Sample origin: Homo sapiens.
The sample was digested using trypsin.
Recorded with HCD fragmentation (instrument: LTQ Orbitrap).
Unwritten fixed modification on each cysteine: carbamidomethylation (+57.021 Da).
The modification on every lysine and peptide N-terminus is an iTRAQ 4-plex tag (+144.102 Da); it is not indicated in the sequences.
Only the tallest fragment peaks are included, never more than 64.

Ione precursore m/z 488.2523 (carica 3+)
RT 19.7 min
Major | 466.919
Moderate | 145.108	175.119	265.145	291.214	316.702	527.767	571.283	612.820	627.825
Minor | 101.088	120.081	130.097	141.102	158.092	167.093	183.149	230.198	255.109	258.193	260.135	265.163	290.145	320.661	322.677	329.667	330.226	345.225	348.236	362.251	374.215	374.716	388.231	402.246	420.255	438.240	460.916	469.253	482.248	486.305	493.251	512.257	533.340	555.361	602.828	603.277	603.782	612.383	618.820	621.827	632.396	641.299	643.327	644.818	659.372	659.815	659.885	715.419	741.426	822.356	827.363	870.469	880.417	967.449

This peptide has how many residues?
The peptide has 11 residues.

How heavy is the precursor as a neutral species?
First m/z − 1.00728, then × 3: 1461.735 Da.

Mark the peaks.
{"145.108": "cleaved tag", "158.092": "y1-NH3", "175.119": "y1", "230.198": "a1", "258.193": "b1", "290.145": "y2", "345.225": "b2", "466.919": "p-CH4SO^3+", "482.248": "p-H2O^3+", "555.361": "b4", "571.283": "y10-CH4SO^2+", "603.277": "y10^2+", "603.782": "y10^2+ 13C", "612.383": "b5", "644.818": "b10^2+", "741.426": "b6", "870.469": "b7"}

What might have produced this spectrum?
1) LSPLGEEM[+15.9949]RDR, 99%

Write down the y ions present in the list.
y1, y2 and y10.